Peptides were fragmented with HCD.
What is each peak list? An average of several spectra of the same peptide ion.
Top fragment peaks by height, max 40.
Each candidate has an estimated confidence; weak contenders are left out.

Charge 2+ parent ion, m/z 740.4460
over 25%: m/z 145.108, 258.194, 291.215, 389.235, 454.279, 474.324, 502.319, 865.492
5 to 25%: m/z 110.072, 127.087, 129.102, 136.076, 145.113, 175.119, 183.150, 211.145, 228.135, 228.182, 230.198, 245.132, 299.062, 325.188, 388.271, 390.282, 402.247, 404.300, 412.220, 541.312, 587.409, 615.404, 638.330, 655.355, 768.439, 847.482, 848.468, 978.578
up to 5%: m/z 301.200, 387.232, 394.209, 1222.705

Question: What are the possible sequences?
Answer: [+144.1021]-LMLIPLNSYK[+144.1021] (prob. 99%)

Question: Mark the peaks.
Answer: 136.08 immonium Y, 145.11 cleaved tag, 183.15 internal IP-CO, 211.15 internal IP, 228.14 internal LN, 230.20 a1, 245.13 internal ML, 258.19 b1, 291.22 y1, 325.19 internal PLN, 389.24 b2, 412.22 internal PLNS, 454.28 y2, 474.32 a3, 502.32 b3, 541.31 y3, 587.41 a4, 615.40 b4, 638.33 y4-NH3, 655.36 y4, 768.44 y5, 847.48 y6-H2O, 848.47 y6-NH3, 865.49 y6, 978.58 y7, 1222.71 y9

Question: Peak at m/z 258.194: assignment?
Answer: The peak at m/z 258.194 comes from b1, that is, the first residue (L), charge 1+.